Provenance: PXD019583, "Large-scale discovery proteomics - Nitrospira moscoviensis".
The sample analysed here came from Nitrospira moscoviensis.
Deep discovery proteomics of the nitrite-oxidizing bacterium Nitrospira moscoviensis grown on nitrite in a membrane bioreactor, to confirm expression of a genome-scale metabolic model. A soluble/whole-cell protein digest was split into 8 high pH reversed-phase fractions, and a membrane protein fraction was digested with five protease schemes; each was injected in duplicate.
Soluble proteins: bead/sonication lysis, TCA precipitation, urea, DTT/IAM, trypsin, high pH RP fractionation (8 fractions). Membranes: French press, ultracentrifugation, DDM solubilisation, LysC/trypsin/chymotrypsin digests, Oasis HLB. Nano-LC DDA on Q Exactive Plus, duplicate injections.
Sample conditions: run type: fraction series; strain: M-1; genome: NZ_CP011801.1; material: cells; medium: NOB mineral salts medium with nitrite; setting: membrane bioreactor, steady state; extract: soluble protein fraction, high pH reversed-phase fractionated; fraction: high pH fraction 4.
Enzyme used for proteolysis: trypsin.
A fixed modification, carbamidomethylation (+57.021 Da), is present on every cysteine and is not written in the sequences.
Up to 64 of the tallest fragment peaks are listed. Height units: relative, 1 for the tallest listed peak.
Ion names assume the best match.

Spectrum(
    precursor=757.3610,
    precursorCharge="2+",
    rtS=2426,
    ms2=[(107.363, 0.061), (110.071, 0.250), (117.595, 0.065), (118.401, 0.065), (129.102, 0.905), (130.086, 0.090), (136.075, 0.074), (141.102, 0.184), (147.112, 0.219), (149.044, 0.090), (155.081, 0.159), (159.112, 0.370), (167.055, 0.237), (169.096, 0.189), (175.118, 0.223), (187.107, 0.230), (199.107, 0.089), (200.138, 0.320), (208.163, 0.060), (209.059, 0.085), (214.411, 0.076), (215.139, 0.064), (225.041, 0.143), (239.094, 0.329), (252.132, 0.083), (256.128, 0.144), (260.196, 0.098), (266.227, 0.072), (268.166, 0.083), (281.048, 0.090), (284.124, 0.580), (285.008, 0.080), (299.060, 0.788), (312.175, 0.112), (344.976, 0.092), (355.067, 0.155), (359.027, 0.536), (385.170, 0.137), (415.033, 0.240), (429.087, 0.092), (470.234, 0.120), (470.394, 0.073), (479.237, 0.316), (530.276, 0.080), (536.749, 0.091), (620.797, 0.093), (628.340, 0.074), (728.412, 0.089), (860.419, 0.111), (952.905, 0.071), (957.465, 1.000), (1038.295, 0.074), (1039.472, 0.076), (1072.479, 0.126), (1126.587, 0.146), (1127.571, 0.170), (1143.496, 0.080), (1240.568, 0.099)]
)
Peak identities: y1+ 175.118 | y2+ 312.175 | y4+ 530.276 | y7+ 860.419 | y8+ 957.465 | y8++ 479.237 | y9+ 1072.479 | y9++ 536.749 | y11+ 1240.568 | y11++ 620.797 | b2-H2O+ 155.081 | b3-H2O+ 256.128 | int. PAD 284.124 | int. TPAD 385.170 | H immonium 110.071
Match: ATTPADPGCLAFHR (0.99)
Calculated mass: 1512.7143 Da; Precursor error: -4.6 ppm; Share of listed intensity explained: 32%; Bonds covered: 7 of 13; From protein: Putative Phosphotransferase (NITMOv2_3741, A0A0K2GHM3); Position in protein: 160-173; Taxon: Nitrospira moscoviensis; Precursor neutral mass: 1512.707 Da; Residues the ladder does not order: A1-T3, P4-A5, G8-L10, A11-F12